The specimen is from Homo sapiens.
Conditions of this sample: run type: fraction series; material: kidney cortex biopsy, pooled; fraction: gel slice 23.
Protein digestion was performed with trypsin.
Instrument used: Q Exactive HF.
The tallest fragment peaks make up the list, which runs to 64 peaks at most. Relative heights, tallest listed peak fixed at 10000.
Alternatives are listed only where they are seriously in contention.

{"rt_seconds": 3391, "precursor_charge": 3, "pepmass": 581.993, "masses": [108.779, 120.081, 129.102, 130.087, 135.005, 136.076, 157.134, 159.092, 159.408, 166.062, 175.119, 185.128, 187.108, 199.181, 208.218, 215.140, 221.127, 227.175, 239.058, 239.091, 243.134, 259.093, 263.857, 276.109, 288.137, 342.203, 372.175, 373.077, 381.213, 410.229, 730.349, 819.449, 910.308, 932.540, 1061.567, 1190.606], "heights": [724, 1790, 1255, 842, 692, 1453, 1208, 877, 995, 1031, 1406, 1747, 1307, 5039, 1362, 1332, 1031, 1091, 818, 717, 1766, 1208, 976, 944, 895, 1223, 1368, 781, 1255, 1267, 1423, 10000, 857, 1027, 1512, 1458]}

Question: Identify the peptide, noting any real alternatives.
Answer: {"ILDVLEEIPKNAAYR": 0.99}

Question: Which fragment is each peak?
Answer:
175.12  y1
819.45  y7
410.23  y7(2+)
932.54  y8
1061.57  y9
1190.61  y10
227.18  b2
342.20  b3
199.18  a2
215.14  LE-CO internal
243.13  LE internal
259.09  EE internal
372.18  LEE internal
136.08  imm(Y)

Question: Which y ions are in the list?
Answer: y1, y7, y8, y9 and y10.